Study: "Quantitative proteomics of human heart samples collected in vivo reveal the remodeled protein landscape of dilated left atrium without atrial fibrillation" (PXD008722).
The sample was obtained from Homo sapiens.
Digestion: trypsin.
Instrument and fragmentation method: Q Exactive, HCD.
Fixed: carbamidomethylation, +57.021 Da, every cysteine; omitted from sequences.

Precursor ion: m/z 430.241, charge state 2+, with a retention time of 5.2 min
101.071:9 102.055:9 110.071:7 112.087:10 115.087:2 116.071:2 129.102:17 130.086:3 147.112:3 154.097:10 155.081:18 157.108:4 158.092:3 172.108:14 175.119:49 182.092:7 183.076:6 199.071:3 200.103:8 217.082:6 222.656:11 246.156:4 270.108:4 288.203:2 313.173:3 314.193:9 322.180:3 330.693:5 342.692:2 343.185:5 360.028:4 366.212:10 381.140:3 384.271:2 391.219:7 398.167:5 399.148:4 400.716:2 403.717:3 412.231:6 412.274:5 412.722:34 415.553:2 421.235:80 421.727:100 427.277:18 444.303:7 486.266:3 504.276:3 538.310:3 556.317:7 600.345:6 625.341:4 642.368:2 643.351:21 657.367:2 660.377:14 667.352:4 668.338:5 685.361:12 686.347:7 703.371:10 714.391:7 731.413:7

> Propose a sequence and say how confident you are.
QASELRR (0.95)

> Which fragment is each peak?
101.071 = a1 | 102.055 = immonium E | 112.087 = immonium R-NH3 | 157.108 = y1-H2O | 158.092 = y1-NH3 | 172.108 = a2 | 175.119 = y1 | 182.092 = b2-H2O | 183.076 = b2-NH3 | 199.071 = internal SE-H2O | 200.103 = b2 | 217.082 = internal SE | 270.108 = b3-NH3 | 314.193 = y2-NH3 | 322.180 = y5-NH3^2+ | 330.693 = y5^2+ | 343.185 = b6^2+ | 366.212 = y6^2+ | 398.167 = b4-H2O | 399.148 = b4-NH3 | 421.235 = prec-H2O^2+ | 421.727 = prec-NH3^2+ | 427.277 = y3-NH3 | 444.303 = y3 | 486.266 = internal SELR | 556.317 = y4-NH3 | 642.368 = y5-H2O | 643.351 = y5-NH3 | 657.367 = a6 | 660.377 = y5 | 667.352 = b6-H2O | 668.338 = b6-NH3 | 685.361 = b6 | 714.391 = y6-NH3 | 731.413 = y6

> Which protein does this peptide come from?
Xin actin-binding repeat-containing protein 1 (XIRP1, Q702N8), residues 50 to 56.

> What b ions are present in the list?
b2 and b6.

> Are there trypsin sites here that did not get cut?
n = 1; after R6.

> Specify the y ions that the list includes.
y1, y3, y5 and y6.